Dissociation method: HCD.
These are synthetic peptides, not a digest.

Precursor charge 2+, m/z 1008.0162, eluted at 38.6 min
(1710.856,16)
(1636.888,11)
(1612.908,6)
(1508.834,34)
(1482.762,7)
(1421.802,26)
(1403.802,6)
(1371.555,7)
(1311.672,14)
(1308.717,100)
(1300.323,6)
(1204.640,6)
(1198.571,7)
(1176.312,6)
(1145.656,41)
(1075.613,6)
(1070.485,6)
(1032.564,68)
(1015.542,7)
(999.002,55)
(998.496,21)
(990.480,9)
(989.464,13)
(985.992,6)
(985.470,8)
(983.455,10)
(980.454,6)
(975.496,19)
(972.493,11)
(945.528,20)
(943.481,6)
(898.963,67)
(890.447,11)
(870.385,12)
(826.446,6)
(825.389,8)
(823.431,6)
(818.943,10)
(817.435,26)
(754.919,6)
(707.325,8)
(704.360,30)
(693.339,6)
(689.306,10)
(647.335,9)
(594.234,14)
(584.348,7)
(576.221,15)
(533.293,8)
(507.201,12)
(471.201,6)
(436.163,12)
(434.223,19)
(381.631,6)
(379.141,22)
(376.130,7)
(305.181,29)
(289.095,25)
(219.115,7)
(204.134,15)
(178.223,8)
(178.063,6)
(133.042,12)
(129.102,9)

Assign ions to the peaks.
204.13 is y2 +GK | 305.18 is y3 +T | 434.22 is y4 +E | 533.29 is y5 +V | 647.34 is y6 +N | 704.36 is y7 +G | 817.44 is y8 +L | 945.53 is y9 +K | 1032.56 is y10 +S | 1145.66 is y11 +L | 1308.72 is y12 +Y | 1421.80 is y13 +I | 1508.83 is y14 +S | 754.92 is y14²⁺ | 1636.89 is y15 +Q | 818.94 is y15²⁺ | 898.96 is y16²⁺ +C[+57.0215] | 972.49 is y17²⁺ +F | 219.12 is b2 +AF | 379.14 is b3 +C[+57.0215] | 507.20 is b4 +Q | 594.23 is b5 +S | 707.33 is b6 +I | 870.39 is b7 +Y | 983.46 is b8 +L | 1070.49 is b9 +S | 1198.57 is b10 +K | 1311.67 is b11 +L | 1482.76 is b13 +GN | 1710.86 is b15 +VE | 129.10 is y1-H2O | 1015.54 is y10-NH3 | 1403.80 is y13-H2O | 890.45 is y16-NH3²⁺ | 576.22 is b5-H2O | 689.31 is b6-H2O | 999.00 is parent-H2O²⁺ | 289.10 is internal C[+57.0215]Q | 376.13 is internal C[+57.0215]QS | 436.16 is internal FC[+57.0215]Q | 133.04 is imm(C(cam))

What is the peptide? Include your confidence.
AFC[+57.0215]QSIYLSKLGNVETGK
Confidence: firm, 99%

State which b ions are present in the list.
b2, b3, b4, b5, b6, b7, b8, b9, b10, b11, b13 and b15.

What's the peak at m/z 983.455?
Ion: b8. m/z: 983.455. Corresponds to the first 8 residues (AFCQSIYL), charge 1+.

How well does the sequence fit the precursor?
The calculated m/z is 1008.0170, so the error is -0.8 ppm.